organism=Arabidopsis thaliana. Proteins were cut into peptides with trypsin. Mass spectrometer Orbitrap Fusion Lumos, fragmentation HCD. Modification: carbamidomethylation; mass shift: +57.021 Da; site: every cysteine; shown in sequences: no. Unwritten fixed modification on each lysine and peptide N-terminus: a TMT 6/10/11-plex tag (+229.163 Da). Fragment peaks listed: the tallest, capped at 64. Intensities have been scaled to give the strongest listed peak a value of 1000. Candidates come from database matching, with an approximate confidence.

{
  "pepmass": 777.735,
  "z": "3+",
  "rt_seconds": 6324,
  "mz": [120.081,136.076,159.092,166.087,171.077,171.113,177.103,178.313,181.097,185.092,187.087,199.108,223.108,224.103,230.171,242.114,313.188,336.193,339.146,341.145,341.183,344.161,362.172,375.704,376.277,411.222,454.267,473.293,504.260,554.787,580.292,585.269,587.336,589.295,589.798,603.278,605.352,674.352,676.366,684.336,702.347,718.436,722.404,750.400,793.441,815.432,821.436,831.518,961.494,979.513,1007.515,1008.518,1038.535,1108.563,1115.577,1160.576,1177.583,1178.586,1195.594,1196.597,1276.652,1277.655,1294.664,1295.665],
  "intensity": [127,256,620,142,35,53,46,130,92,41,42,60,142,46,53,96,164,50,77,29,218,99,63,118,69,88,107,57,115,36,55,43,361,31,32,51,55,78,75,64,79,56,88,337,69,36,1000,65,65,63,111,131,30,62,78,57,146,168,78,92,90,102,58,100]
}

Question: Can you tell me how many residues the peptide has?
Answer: It contains 20 residues.

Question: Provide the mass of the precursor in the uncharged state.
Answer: First m/z − 1.00728, then × 3: 2330.183 Da.

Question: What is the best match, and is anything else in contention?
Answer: GSVNYAWTSVPTYPSGVIGF
Conf.: confident, 99%

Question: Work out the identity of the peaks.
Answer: 120.081 (F immonium), 136.076 (Y immonium), 159.092 (W immonium), 166.087 (y1), 171.113 (int(IG)), 181.097 (int(PT-18)), 185.092 (int(PS)), 199.108 (int(PT)), 223.108 (y2), 224.103 (int(PSG-18)), 230.171 (cleaved tag), 242.114 (int(PSG)), 336.193 (y3), 341.183 (int(PSGV)), 344.161 (int(PTY-18)), 362.172 (int(PTY)), 454.267 (int(PSGVI)), 473.293 (b3), 587.336 (b4), 603.278 (int(PTYPSG)), 676.366 (y7), 722.404 (a5), 750.400 (b5), 793.441 (a6), 821.436 (b6), 1007.515 (b7), 1008.518 (b7 M+1), 1108.563 (b8), 1177.583 (b9-18), 1178.586 (b9-18 M+1), 1195.594 (b9), 1196.597 (b9 M+1), 1276.652 (b10-18), 1277.655 (b10-18 M+1), 1294.664 (b10)